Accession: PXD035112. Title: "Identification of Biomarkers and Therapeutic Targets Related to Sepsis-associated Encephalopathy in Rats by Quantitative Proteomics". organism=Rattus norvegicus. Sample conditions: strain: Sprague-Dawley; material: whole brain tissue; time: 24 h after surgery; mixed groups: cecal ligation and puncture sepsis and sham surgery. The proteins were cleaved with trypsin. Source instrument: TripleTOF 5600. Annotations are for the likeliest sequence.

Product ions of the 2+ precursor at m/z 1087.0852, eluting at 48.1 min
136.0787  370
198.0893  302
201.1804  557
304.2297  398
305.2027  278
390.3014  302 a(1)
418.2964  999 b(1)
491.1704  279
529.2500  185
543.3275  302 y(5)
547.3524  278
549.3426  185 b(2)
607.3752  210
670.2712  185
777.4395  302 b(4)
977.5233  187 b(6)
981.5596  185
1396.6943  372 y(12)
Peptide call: [iTRAQ8plex]-LMIDAEQSYFQPAISR [90%]
Modifications: an iTRAQ 8-plex tag on the N-terminus
Intensity explained: 45%
Source protein: Proline dehydrogenase (Prodh, F1MAR6)
Location: 403-418
Protein's organism: Rattus norvegicus
Neutral mass: 2172.156 Da
Residues whose order the peaks leave open: I3-D4, A5-E6, Q7-Q11, P12-R16